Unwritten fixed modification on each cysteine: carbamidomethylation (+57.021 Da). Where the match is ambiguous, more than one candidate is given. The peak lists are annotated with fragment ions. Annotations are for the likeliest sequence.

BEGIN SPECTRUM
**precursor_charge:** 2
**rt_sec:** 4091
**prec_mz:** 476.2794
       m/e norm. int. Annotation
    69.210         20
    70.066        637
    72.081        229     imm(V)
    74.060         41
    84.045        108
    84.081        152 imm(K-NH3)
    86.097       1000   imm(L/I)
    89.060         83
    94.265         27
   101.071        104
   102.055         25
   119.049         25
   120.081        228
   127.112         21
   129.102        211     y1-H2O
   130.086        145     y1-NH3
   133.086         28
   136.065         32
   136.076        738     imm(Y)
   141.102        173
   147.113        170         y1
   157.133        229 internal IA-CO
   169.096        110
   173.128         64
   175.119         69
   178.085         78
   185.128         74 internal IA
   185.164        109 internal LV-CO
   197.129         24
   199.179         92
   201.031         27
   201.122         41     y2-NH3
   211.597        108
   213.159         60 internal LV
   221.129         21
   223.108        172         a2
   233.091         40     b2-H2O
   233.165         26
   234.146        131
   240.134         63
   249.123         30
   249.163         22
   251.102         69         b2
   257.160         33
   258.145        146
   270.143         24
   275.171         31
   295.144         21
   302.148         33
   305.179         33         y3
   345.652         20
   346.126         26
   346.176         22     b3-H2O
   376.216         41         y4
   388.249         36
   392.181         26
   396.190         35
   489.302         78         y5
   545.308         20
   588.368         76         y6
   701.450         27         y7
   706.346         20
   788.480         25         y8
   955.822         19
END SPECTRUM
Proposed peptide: YSLVIASAK
How sure: 0.80
Other possibilities: YSLVLAASK (confidence 0.10)
The evidence is split between these peptides.

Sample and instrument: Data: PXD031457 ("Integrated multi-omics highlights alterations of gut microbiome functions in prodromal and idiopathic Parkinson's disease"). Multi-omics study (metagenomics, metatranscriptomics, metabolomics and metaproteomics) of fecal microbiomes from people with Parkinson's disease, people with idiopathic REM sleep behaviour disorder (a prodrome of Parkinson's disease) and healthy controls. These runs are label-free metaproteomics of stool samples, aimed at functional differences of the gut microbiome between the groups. Conditions of this sample: organism: human gut metagenome; material: feces; clinical group: idiopathic REM sleep behaviour disorder. Digestion: trypsin. MS/MS acquired on Q Exactive HF.